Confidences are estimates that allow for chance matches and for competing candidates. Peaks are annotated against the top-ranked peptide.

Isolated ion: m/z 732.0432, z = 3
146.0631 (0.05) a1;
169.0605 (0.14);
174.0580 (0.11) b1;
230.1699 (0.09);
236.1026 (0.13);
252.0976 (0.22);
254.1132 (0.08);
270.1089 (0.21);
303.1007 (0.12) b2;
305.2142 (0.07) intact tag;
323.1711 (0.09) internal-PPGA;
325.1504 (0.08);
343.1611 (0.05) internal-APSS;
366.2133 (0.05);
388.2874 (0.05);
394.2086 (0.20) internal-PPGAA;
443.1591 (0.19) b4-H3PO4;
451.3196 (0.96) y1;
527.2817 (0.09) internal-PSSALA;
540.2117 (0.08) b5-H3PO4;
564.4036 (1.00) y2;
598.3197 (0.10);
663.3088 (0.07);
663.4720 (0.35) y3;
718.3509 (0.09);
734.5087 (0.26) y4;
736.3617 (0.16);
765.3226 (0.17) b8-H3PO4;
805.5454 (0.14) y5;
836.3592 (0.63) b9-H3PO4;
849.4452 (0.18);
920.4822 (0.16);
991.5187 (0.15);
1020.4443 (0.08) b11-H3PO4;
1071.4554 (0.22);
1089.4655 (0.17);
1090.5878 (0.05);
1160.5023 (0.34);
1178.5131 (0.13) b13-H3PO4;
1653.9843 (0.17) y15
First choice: (+42.01)-MEGT(+79.97)PPGAAPSSALAAVLK(+304.21)
Estimated confidence: 0.98
Precursor mass error: +0.0 ppm | Matched intensity: 64% | Taxon: Mus musculus | Precursor neutral mass: 2193.108 Da | Residues whose order the peaks leave open: G3-T4, P5-L14

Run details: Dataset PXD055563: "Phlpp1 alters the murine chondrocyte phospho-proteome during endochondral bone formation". Species sampled: Mus musculus. Conditions of this sample: material: chondrocytes; extract: phosphopeptide enriched (Fe-NTA); fraction: 11. Enzyme: trypsin. For these measurements the instrument was Orbitrap Fusion Lumos.